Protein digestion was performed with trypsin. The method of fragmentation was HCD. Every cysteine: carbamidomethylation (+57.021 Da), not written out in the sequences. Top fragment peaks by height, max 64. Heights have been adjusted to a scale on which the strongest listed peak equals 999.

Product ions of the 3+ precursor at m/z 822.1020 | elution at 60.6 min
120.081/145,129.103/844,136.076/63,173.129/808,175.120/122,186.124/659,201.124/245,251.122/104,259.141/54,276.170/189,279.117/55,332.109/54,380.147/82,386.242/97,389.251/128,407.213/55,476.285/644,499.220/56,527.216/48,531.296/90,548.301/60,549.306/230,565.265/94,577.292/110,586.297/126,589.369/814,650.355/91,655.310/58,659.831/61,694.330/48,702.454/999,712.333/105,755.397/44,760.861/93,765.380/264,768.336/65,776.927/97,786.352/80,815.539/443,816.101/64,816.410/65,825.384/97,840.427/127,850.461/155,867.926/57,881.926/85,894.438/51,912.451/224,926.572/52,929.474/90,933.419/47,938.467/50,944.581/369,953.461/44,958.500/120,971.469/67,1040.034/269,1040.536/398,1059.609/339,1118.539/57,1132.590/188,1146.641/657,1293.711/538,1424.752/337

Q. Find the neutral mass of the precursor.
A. Neutral mass = 3 × (m/z − 1.00728) = 2463.284 Da.

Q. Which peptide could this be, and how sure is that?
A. SLGKYTDFKMFSDEILLSLTR [0.99]

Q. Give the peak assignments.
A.
702.454: y6+
589.369: y5+
173.129: a2+
186.124: y3-H2O++
1146.641: y10+
476.285: y4+
1293.711: y11+
815.539: y7+
1040.536: y17++ iso1
944.581: y8+
1059.609: y9+
1424.752: y12+
1040.034: y17++
765.380: b7+
201.124: b2+
549.306: b5+
912.451: b8+
276.170: y2+
1132.590: y19++
850.461: y14++
120.081: imm(F)
389.251: y3+
586.297: b10++
175.120: y1+
958.500: y16++
577.292: b10-H2O++
251.122: int. MF-CO
386.242: b4+
825.384: b14++
776.927: y13++
760.861: b13++
650.355: b6+
531.296: b5-H2O+
881.926: b15++
380.147: int. YTD
816.101: parent-H2O+++
136.076: imm(Y)
659.831: b11++
407.213: int. FKM
279.117: int. MF
332.109: int. SDE
259.141: y2-NH3+
926.572: y8-H2O+
894.438: b8-H2O+
938.467: b16++
527.216: int. YTDF
755.397: y19+++